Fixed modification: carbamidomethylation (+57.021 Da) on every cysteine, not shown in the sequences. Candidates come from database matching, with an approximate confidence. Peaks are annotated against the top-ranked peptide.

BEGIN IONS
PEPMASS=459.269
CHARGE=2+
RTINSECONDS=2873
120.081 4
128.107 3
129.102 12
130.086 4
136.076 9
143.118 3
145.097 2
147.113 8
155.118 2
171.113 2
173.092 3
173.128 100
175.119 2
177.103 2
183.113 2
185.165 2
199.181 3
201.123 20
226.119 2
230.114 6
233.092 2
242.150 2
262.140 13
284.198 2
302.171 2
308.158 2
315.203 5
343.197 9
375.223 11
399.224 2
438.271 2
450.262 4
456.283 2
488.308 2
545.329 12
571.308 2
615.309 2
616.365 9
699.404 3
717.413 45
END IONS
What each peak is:
ion	m/z
y1-H2O	129.102
y1-NH3	130.086
GL-CO internal	143.118
TA-CO internal	145.097
y1	147.113
GL internal	171.113
TA internal	173.092
a2	173.128
b2-H2O	183.113
b2	201.123
TAG internal	230.114
AGL internal	242.150
y2	262.140
GLL internal	284.198
b3	302.171
TAGL internal	343.197
y3	375.223
GLLD internal	399.224
precursor-H2O++	450.262
y4	488.308
y5	545.329
y6	616.365
y7-H2O	699.404
y7	717.413
Interpretation: TVTAGLLDK (secure)
Mods: none
Formula: C40H72N10O14
Monoisotopic mass: 916.5229 Da
Intensity explained: 86%
Bond coverage: 7 of 8
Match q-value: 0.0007
Order taken from the database: T1-V2

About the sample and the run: Sample details: organism: human gut microbiota; material: fecal microbes (stool). The proteins had been digested by trypsin. MS/MS on Orbitrap Fusion, fragmentation by HCD.